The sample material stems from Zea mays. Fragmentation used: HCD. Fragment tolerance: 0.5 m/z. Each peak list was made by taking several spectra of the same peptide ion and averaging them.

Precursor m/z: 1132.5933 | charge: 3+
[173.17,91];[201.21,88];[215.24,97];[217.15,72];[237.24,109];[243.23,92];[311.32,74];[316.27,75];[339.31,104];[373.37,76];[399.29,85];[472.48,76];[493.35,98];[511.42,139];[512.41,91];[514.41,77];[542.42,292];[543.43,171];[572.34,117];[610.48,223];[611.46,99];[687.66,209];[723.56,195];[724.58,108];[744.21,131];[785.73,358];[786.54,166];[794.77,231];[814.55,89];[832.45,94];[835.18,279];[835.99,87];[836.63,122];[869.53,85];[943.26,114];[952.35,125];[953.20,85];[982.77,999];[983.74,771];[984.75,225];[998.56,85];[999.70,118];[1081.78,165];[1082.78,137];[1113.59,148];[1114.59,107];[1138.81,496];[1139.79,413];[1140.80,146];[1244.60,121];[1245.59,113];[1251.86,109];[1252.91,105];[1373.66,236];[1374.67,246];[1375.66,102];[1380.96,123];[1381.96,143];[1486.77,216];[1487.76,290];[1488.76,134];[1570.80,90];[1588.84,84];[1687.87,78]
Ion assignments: 373.37 = y3 +LIK, 472.48 = y4 +V, 543.43 = y5 +A, 814.55 = y8 +GLT, 982.77 = y10 +PA, 1081.78 = y11 +V, 1138.81 = y12 +G, 1251.86 = y13 +L, 1380.96 = y14 +E, 237.24 = b2 +HV, 542.42 = b5 +TGF, 869.53 = b8 +PTE, 998.56 = b9 +E, 1113.59 = b10 +D, 1244.60 = b11 +M, 1373.66 = b12 +E, 687.66 = b12++, 1486.77 = b13 +I, 744.21 = b13++, 794.77 = b14++ +T, 952.35 = b17++ +VDT, 243.23 = y2-NH3, 311.32 = b6-H2O++, 785.73 = b14-H2O++, 999.70 = b18-H2O++, 514.41 = a5, 983.74 = y10 iso1, 1082.78 = y11 iso1, 1114.59 = b10 iso1, 1139.79 = y12 iso1, 1245.59 = b11 iso1, 1252.91 = y13 iso1, 1374.67 = b12 iso1
Peptide candidates:
1. HVTGFPTEEDMEITVDTIELGVPAGLTAVLIK: very strong
Formula: C152H247N35O50S; Calculated mass: 3394.7582 Da; Intensity explained: 64%; Cleavages seen: 19 of 31; Residues the ladder does not order: H1-V2, T3-F5, P6-E8, V15-T17, P23-A24, G25-T27, L30-K32